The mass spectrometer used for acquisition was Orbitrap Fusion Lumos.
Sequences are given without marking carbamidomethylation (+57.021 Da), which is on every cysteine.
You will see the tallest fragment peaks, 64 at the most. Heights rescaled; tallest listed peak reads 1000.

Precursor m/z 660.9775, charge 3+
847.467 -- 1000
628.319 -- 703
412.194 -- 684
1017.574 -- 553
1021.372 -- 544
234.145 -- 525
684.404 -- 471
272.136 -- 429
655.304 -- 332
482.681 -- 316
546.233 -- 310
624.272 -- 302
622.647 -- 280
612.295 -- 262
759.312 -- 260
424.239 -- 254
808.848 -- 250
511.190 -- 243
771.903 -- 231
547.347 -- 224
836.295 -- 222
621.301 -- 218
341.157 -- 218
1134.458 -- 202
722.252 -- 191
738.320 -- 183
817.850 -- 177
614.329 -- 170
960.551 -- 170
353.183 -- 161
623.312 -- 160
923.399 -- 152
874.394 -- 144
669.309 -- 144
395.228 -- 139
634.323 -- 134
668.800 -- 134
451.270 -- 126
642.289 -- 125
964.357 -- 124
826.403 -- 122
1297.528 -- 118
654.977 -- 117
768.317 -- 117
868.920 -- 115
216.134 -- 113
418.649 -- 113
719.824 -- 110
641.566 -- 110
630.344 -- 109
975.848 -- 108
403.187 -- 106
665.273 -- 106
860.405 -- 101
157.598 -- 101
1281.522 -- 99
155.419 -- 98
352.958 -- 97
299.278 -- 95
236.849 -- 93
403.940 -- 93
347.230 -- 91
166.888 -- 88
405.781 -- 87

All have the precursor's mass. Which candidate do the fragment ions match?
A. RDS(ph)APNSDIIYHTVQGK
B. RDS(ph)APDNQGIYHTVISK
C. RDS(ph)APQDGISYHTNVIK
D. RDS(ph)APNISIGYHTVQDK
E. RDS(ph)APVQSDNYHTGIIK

Answer: B

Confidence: 0.99
Interpreted peaks:
| m/z | ion |
|---|---|
| 234.145 | y2 |
| 347.230 | y3 |
| 547.347 | y5 |
| 684.404 | y6 |
| 847.467 | y7 |
| 424.239 | y7 2+ |
| 960.551 | y8 |
| 1017.574 | y9 |
| 630.344 | y11 2+ |
| 771.903 | y14 2+ |
| 272.136 | b2 |
| 722.252 | b6 |
| 836.295 | b7 |
| 418.649 | b7 2+ |
| 964.357 | b8 |
| 482.681 | b8 2+ |
| 1021.372 | b9 |
| 511.190 | b9 2+ |
| 1134.458 | b10 |
| 1297.528 | b11 |
| 768.317 | b13 2+ |
| 817.850 | b14 2+ |
| 874.394 | b15 2+ |
| 216.134 | y2-H2O |
| 341.157 | b3-H3PO4 |
| 412.194 | b4-H3PO4 |
| 624.272 | b6-H3PO4 |
| 738.320 | b7-H3PO4 |
| 923.399 | b9-H3PO4 |
| 668.800 | b12-H3PO4 2+ |
| 759.312 | b13-H2O 2+ |
| 808.848 | b14-H2O 2+ |
| 868.920 | b16-H3PO4 2+ |
| 628.319 | parent-H3PO4 3+ |
| 654.977 | parent-H2O 3+ |
| 655.304 | parent-NH3 3+ |
| 451.270 | internal HTVI |
| 669.309 | b12-H3PO4 2+ iso1 |